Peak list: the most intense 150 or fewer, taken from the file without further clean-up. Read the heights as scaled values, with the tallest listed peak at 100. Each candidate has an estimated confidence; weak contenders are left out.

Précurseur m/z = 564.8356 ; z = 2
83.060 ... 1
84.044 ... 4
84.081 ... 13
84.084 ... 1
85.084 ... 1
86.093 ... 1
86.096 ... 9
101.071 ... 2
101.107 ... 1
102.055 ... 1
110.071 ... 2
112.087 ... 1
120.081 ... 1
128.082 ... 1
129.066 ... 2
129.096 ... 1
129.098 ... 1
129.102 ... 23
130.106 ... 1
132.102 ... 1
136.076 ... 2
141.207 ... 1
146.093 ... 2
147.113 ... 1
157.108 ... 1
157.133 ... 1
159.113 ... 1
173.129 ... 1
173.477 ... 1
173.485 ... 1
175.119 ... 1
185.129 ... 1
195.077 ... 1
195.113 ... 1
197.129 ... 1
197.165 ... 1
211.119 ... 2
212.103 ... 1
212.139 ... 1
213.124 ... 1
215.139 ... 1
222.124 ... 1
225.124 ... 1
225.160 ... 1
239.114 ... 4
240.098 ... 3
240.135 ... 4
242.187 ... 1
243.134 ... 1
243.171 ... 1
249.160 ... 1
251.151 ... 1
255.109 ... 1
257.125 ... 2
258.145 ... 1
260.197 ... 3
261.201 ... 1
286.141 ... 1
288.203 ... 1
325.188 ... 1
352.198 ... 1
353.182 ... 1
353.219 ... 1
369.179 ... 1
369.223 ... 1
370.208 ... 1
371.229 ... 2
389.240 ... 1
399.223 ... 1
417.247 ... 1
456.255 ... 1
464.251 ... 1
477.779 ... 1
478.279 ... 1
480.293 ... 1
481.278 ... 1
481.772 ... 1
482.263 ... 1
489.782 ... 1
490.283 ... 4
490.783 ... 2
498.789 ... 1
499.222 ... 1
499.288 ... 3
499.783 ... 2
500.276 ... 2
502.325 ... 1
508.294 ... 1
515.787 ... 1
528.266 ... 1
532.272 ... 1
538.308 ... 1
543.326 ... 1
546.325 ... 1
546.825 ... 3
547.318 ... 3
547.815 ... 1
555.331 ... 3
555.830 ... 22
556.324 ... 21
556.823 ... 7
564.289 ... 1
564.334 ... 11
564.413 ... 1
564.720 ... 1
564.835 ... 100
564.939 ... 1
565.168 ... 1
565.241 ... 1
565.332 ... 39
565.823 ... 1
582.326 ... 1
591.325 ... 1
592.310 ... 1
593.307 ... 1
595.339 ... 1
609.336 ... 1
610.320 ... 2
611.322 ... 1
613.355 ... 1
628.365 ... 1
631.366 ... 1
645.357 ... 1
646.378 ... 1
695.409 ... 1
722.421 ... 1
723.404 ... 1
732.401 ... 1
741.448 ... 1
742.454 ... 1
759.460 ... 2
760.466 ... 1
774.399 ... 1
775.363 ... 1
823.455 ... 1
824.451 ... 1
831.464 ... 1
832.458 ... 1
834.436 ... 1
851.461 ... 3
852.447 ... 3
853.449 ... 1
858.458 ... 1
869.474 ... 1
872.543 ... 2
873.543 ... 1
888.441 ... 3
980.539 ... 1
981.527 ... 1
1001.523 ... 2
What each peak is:
132.10	y1
260.20	y2
389.24	y3
502.33	y4
631.37	y5
759.46	y6
872.54	y7
257.13	b2
370.21	b3
869.47	b7
499.29	b8²⁺
242.19	y2-H2O
243.17	y2-NH3
371.23	y3-H2O
613.36	y5-H2O
741.45	y6-H2O
239.11	b2-H2O
240.10	b2-NH3
352.20	b3-H2O
353.18	b3-NH3
480.29	b4-H2O
481.28	b4-NH3
609.34	b5-H2O
610.32	b5-NH3
722.42	b6-H2O
723.40	b6-NH3
851.46	b7-H2O
852.45	b7-NH3
980.54	b8-NH3
490.28	b8-H2O²⁺
101.07	a1
555.83	p-H2O²⁺
556.32	p-NH3²⁺
564.84	p²⁺
215.14	EL-CO internal
225.12	EL-H2O internal
240.14	KE-H2O internal
243.13	EL internal
258.15	KE internal
500.28	KELE internal
84.04	Imm-E-H2O
84.08	Imm-K-NH3
86.10	Imm-L/I
101.11	Imm-K
102.06	Imm-E
85.08	Imm-K-NH3 M+1
261.20	y2 M+1
490.78	b8-H2O²⁺ M+1
556.82	p-NH3²⁺ M+1
611.32	b5-NH3 M+1
742.45	y6-H2O M+1
760.47	y6 M+1
853.45	b7-NH3 M+1
873.54	y7 M+1
Interpretation: QQIKELEKL
ID confidence: 99%
Modifications: none; Chemical formula: C50H89N13O16; Explained intensity: 62%; Bond coverage: 7 of 8; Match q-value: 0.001; Protein: WW domain-containing adapter protein with coiled-coil (WAC, Q9BTA9); Position in protein: 631-639; Neutral mass: 1127.657 Da

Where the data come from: Species of origin: Homo sapiens. Conditions of this sample: run type: fraction series; strain: SK-N-MC expressing HLA-A*02:01; material: cells; health: Ewing sarcoma; treatment: interferon gamma; dose: 100 IU/mL; time: 24 h; extract: HLA class I peptides (bb7.2 immunoprecipitation); fraction: 7. Keep in mind that nobody digested this sample with a protease before measuring it. Acquisition details: instrument Orbitrap Fusion, fragmentation HCD.